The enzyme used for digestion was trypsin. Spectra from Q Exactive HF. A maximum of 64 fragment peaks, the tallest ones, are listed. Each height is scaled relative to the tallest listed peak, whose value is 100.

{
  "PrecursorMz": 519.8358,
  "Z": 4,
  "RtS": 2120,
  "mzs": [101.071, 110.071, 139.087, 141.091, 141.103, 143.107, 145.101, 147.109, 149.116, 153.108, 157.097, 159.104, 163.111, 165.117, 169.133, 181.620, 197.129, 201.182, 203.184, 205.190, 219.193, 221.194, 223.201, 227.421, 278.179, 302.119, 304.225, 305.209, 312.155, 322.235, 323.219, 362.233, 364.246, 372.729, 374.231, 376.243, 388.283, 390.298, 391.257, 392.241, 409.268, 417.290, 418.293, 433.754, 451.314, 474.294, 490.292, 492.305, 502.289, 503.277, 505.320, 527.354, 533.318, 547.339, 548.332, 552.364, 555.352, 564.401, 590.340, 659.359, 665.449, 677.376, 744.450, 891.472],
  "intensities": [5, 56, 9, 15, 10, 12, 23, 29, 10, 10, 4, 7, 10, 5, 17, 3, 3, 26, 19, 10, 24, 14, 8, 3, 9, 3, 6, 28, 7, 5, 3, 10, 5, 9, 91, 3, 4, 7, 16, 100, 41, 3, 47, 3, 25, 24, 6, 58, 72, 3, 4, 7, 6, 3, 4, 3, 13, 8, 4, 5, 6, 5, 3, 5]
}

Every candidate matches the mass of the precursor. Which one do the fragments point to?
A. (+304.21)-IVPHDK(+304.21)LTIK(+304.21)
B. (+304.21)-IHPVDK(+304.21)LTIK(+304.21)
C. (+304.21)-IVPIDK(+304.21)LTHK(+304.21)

Answer: B, (+304.21)-IHPVDK(+304.21)LTIK(+304.21). Per candidate, the matched b and y ions number 6 for A, 8 for B and 2 for C.

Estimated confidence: 99%
Fragment assignments:
mz,ion
110.071,imm. H
418.293,b1
305.209,tag ion
451.314,y1
555.352,b2
278.179,b2^2
564.401,y2
390.298,a1
527.354,a2
665.449,y3
376.243,b4^2
433.754,b5^2